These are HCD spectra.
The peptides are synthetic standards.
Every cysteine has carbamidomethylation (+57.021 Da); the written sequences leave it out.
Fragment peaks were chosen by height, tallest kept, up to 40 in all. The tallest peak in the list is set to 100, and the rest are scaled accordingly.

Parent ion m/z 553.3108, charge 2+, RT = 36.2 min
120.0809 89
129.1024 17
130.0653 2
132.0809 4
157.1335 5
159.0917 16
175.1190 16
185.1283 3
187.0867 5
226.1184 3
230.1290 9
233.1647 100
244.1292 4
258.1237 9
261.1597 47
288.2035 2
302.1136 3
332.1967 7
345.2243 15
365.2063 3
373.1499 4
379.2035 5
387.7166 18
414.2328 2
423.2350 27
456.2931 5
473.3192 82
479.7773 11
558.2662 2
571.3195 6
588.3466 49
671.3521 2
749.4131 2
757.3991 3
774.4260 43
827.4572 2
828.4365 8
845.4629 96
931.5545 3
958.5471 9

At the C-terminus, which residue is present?
R (arginine).

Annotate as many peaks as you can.
175.1190 = y1 +R, 288.2035 = y2 +L, 345.2243 = y3 +G, 473.3192 = y4 +K, 588.3466 = y5 +D, 774.4260 = y6 +W, 387.7166 = y6++, 845.4629 = y7 +A, 423.2350 = y7++, 958.5471 = y8 +L, 479.7773 = y8++, 261.1597 = b2 +FL, 332.1967 = b3 +A, 456.2931 = y4-NH3, 571.3195 = y5-NH3, 757.3991 = y6-NH3, 379.2035 = y6-NH3++, 827.4572 = y7-H2O, 828.4365 = y7-NH3, 414.2328 = y7-H2O++, 233.1647 = a2, 157.1335 = int(LA-CO), 185.1283 = int(LA), 230.1290 = int(AW-CO), 244.1292 = int(DK), 258.1237 = int(AW), 302.1136 = int(WD), 373.1499 = int(AWD), 120.0809 = immonium F, 159.0917 = immonium W

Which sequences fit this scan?
FLAWDKGLR
P(correct): 99%

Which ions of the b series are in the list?
b2 and b3.

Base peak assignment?
For m/z 233.1647, the assignment is a2: the first 2 residues (FL), charge 1+, minus CO.

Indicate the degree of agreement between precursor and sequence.
The expected m/z is 553.3113, making the error -0.9 ppm.

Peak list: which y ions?
y1, y2, y3, y4, y5, y6, y7 and y8.